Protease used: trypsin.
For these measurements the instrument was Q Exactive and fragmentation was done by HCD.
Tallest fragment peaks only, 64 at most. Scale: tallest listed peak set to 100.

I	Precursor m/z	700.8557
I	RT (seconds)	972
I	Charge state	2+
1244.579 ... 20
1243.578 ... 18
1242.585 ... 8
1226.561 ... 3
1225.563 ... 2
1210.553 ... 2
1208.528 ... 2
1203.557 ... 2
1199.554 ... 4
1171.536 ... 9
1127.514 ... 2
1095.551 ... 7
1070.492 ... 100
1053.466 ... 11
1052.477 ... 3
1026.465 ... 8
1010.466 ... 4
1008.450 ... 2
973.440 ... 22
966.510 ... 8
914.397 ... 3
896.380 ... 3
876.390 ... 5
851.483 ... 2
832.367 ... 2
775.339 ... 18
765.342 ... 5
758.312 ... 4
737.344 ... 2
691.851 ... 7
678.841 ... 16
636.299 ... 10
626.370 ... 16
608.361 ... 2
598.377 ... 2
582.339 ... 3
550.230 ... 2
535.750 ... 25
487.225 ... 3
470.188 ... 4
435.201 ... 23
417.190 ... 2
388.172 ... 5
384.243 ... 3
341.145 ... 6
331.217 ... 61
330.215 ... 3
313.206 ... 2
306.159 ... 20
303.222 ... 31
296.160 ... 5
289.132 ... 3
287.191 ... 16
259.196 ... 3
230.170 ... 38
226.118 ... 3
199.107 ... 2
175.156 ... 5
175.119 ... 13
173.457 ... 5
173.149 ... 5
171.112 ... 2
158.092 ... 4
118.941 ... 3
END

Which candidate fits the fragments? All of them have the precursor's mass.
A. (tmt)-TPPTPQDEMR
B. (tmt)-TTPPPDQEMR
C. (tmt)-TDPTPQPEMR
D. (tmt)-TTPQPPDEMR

A, peptide (tmt)-TPPTPQDEMR.

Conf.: 99%
Fragment assignments:
158.092 → y1-NH3
171.112 → internal PT-CO
175.119 → y1
199.107 → internal PT
226.118 → internal PQ
230.170 → cleaved tag
289.132 → y2-NH3
296.160 → internal PPT
303.222 → a1
306.159 → y2
331.217 → b1
341.145 → internal PQD
388.172 → y6^2
417.190 → y3-H2O
435.201 → y3
470.188 → internal PQDE
487.225 → y8^2
535.750 → y9^2
550.230 → y4
598.377 → a4
608.361 → b4-H2O
626.370 → b4
636.299 → internal PPTPQD
691.851 → precursor-H2O^2
758.312 → y6-NH3
775.339 → y6
851.483 → b6
876.390 → y7
966.510 → b7
973.440 → y8
1052.477 → y9-H2O
1053.466 → y9-NH3
1070.492 → y9
1095.551 → b8